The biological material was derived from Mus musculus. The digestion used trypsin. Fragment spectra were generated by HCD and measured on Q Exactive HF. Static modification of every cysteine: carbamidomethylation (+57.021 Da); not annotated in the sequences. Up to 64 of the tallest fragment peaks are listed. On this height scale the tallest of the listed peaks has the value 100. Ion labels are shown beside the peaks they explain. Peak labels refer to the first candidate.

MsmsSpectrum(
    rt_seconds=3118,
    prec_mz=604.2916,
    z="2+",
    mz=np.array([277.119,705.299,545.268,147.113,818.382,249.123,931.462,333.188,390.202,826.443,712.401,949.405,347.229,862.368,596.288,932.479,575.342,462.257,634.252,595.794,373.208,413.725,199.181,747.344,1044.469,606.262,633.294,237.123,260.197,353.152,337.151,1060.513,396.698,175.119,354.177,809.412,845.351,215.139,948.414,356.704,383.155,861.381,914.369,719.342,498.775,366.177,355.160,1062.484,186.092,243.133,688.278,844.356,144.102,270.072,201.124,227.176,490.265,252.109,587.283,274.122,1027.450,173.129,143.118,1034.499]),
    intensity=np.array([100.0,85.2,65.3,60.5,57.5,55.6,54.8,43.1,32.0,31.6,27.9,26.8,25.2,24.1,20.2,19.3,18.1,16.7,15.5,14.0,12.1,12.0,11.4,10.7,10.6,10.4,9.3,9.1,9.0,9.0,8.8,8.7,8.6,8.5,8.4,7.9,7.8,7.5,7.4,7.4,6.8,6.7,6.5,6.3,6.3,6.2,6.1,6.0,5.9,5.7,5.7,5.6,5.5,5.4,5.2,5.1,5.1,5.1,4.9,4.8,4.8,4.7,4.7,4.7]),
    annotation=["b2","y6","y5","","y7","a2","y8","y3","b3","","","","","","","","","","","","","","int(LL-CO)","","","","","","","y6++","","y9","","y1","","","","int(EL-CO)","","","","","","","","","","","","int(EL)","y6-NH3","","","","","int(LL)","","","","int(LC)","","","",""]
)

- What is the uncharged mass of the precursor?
  1206.569 Da, where the mass equals 2 times (m/z − 1.00728).

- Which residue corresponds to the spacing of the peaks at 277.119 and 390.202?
  The residue matching the gap of 113.083 is leucine or isoleucine (L/I), residue mass 113.084.

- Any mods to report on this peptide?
  No reportable modification.

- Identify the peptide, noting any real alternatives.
  FELLCPDGTR
How sure: 99%

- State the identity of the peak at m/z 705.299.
  The annotation at m/z 705.299 is y6, which stands for the last 6 residues (CPDGTR), charge 1+.